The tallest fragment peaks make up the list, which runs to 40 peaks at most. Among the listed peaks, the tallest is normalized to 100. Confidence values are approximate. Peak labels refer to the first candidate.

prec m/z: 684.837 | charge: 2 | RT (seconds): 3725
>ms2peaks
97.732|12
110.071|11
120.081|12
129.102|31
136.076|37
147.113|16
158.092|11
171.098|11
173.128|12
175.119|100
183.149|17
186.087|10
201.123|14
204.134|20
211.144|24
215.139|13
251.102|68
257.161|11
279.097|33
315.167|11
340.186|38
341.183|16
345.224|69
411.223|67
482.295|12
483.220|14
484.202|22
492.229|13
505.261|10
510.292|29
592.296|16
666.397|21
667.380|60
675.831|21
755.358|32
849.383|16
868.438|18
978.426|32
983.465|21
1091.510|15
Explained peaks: 147.113 y1 +K, 204.134 y2 +G, 505.261 y5 +TAE, 592.296 y6 +S, 755.358 y7 +Y, 868.438 y8 +I, 983.465 y9 +D, 186.087 b2 +QG, 129.102 y1-H2O, 315.167 y3-H2O, 483.220 b5-H2O, 484.202 b5-NH3, 158.092 a2, 675.831 prec-H2O²⁺, 136.076 imm Y
What it could be:
#1 QGSLDIYSTAEGK - secure
PTMs: none; Chemical formula: C58H93N15O23; Matched intensity: 29%; Backbone bonds with an ion: 8 of 12; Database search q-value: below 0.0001; Neutral mass: 1367.659 Da
Likely interfering peptide: DYIEEEVTDEK, charge 2, m/z 685.31; its peaks: 279.097 b2, 492.229 y4, 849.383 y7, 978.426 y8, 1091.510 y9

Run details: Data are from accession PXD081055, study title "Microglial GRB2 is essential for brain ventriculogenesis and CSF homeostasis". Species: Mus musculus. Conditions of this sample: material: whole brain; genotype: wild type (Grb2 fl/fl control). The enzyme used for digestion was trypsin. Mass spectrometer: Q Exactive Plus. Fragmentation method: HCD.